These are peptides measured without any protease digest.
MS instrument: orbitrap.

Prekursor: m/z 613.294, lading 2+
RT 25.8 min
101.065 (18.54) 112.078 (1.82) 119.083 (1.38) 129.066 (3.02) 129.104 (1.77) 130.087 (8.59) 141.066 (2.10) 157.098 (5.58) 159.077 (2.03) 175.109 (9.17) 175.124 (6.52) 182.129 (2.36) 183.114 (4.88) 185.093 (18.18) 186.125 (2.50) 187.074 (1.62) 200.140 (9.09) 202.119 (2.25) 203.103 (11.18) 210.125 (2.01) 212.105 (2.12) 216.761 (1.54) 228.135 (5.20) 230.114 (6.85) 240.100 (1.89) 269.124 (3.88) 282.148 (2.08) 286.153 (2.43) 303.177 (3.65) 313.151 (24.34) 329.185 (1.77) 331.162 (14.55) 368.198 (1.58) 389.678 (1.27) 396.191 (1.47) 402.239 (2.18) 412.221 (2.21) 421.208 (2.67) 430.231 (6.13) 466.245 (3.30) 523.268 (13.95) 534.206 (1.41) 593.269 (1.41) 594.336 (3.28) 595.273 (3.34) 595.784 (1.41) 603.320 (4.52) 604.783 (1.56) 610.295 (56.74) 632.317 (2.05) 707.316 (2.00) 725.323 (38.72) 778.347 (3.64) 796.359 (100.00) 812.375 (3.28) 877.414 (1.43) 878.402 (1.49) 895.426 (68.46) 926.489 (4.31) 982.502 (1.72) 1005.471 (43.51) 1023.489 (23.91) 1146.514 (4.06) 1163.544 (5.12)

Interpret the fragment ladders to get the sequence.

Precursor (2+) at m/z 613.294: neutral mass 1224.573 Da.

In the y series, reading runs from the C-terminus and begins at water plus a proton (19.018):
y2 303.177: +284.159 = maybe Q + R; order not shown
y3 466.245: +163.068 = Y
y4 523.268: +57.023 = G
y5 610.295: +87.027 = S
y6 725.323: +115.028 = D
y7 796.359: +71.036 = A
y8 895.426: +99.067 = V
y9 1023.489: +128.063 = Q
Delta (MH+ - last y): 202.09 = maybe A + M, or C + V, or T + T; order not shown

b series, N-terminal residue first, counted from a proton (1.007):
b2 203.103: +202.096 = maybe A + M, or C + V, or T + T; order not shown
b3 331.162: +128.059 = Q
b4 430.231: +99.069 = V

That gives [202.096 Da]QVADSGY[284.159 Da]; these steps do not settle the rest.

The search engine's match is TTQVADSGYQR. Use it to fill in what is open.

Gap 202.096 -> TT (202.095)
Gap 284.159 -> QR (284.160)
Calculated mass 1224.573 Da; observed 1224.573 Da.

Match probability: 0.99
Fragment matches: 796.359 y7; 895.426 y8; 610.295 y5; 1005.471 y9-H2O; 725.323 y6; 313.151 b3-H2O; 1023.489 y9; 185.093 b2-H2O; 331.162 b3; 523.268 y4; 203.103 b2; 175.109 a2; 200.140 internal QV-CO; 230.114 internal TQ; 430.231 b4; 228.135 internal QV; 303.177 y2; 778.347 y7-H2O; 466.245 y3; 286.153 y2-NH3; 202.119 internal TQ-CO; 412.221 b4-H2O; 402.239 a4; 212.105 internal TQ-H2O; 159.077 internal AD-CO; 707.316 y6-H2O; 329.185 internal TQV; 187.074 internal AD; 604.783 precursor-NH3++; 878.402 y8-NH3; 877.414 y8-H2O; 593.269 y5-NH3; 389.678 y7-H2O++